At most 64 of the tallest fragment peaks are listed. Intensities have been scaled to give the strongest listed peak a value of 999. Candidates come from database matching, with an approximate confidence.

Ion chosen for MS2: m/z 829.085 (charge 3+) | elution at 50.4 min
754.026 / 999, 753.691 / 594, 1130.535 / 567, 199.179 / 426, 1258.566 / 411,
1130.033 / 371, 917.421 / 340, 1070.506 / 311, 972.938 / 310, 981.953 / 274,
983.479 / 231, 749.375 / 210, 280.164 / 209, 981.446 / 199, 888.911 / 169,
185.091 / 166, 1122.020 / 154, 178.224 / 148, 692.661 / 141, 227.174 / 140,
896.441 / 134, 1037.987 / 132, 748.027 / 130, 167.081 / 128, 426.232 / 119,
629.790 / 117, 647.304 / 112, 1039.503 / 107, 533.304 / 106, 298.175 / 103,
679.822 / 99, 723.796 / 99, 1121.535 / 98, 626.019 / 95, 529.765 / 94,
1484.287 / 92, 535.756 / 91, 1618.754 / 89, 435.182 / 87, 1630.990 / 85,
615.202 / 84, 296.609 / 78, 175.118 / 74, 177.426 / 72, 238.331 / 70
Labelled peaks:
m/z 167.081: int PS-H2O
m/z 175.118: y1
m/z 185.091: int PS
m/z 199.179: a2
m/z 227.174: b2
m/z 280.164: int IPS-H2O
m/z 298.175: int IPS
m/z 426.232: int PSIQ
m/z 533.304: y4
m/z 535.756: y9++
m/z 629.790: y11++
m/z 749.375: y6
m/z 753.691: y21+++
m/z 754.026: y21+++ iso1
m/z 888.911: y16++
m/z 896.441: y7
m/z 917.421: y17++
m/z 972.938: y18-NH3++
m/z 981.446: y18++
m/z 981.953: y18++ iso1
m/z 983.479: y8
m/z 1037.987: y19++
m/z 1070.506: y9
m/z 1130.033: y21++
m/z 1130.535: y21++ iso1
m/z 1258.566: y11
m/z 1618.754: y14
Proposed sequence: IIPSIQGGTFNVGMSSFTDTKER - firm
Molecular formula: C108H173N29O36S
Theoretical neutral mass: 2484.2319 Da
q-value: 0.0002
Precursor neutral mass: 2484.233 Da
Stretches of unproven order: P3-S4, G8-T9, F10-V12, G13-M14, T18-D19, T20-E22

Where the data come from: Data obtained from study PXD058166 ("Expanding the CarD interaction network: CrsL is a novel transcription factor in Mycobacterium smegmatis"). Sample: Mycolicibacterium smegmatis. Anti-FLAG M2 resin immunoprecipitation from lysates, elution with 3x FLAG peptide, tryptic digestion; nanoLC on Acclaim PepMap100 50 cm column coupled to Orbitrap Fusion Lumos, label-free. Digest: trypsin. Measured on Orbitrap Fusion Lumos (HCD).